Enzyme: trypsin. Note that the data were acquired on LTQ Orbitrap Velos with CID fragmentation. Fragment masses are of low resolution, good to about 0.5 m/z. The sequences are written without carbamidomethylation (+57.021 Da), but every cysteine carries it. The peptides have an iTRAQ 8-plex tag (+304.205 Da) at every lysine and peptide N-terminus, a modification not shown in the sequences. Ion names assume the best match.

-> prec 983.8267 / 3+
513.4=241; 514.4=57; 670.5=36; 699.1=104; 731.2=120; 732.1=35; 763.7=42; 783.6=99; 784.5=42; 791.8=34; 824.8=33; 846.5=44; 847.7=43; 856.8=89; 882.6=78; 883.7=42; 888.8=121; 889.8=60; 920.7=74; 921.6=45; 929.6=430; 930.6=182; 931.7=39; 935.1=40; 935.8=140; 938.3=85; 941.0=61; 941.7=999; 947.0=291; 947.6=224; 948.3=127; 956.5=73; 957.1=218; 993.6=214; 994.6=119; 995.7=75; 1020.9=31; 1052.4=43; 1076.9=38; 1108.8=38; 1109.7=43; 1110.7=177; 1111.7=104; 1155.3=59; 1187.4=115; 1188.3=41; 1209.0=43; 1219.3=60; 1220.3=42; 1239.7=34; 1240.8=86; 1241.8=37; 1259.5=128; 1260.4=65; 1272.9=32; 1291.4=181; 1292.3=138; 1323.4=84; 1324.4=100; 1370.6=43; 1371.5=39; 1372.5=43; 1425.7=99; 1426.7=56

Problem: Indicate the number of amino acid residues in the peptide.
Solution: Peptide length = 22 residues.

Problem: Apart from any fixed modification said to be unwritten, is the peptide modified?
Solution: Yes, modified as follows: oxidation on M12 and oxidation on M15.

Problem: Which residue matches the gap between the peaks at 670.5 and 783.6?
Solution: A residue mass of 113.1, that of leucine or isoleucine (L/I), matches the observed gap of 113.1.

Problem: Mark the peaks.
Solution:
513.4 y4
846.5 y7 +GFE
993.6 y8 +M[Oxidation]
920.7 y15++
1272.9 y21++
670.5 b3 +TTY
783.6 b4 +L
882.6 b5 +V
1110.7 b7 +LD
1239.7 b8 +E
1425.7 b10 +AD
1219.3 b18++
514.4 y4 isotope
784.5 b4 isotope
883.7 b5 isotope
994.6 y8 isotope
1111.7 b7 isotope
1426.7 b10 isotope

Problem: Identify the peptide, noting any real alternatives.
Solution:
* TTYLVLDEADRM[Oxidation]LDM[Oxidation]GFEPQIR	near certain

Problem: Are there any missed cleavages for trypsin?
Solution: 1, namely after R11.